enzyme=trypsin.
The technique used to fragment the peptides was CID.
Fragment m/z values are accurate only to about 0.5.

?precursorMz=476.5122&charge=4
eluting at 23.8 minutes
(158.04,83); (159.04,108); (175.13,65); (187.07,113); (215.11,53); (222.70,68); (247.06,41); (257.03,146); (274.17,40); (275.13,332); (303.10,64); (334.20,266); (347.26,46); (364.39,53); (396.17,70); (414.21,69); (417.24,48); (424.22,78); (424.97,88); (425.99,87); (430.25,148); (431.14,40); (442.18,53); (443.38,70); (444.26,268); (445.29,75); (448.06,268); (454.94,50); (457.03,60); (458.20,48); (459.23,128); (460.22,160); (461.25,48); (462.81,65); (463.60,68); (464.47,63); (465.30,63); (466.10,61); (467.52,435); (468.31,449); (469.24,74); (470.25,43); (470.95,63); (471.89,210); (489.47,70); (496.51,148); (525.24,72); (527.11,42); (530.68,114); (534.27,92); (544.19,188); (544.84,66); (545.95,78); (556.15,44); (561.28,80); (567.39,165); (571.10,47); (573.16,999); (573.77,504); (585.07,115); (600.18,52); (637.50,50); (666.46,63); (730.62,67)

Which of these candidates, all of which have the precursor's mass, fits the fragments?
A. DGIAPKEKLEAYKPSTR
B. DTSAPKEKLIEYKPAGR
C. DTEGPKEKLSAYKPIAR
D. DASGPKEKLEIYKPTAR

Pick D, DASGPKEKLEIYKPTAR. In terms of matched b and y ions, the counts are 3 for A, 8 for B, 5 for C and 18 for D.

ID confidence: 99%
Peak labels: 175.13 (y_1) | 347.26 (y_3) | 444.26 (y_4) | 424.97 (y_7++) | 489.47 (y_8++) | 545.95 (y_9++) | 544.19 (y_14+++) | 573.16 (y_15+++) | 187.07 (b_2) | 274.17 (b_3) | 556.15 (b_6) | 585.07 (b_11++) | 158.04 (y_1-NH3) | 159.04 (a_2) | 445.29 (y_4 iso1)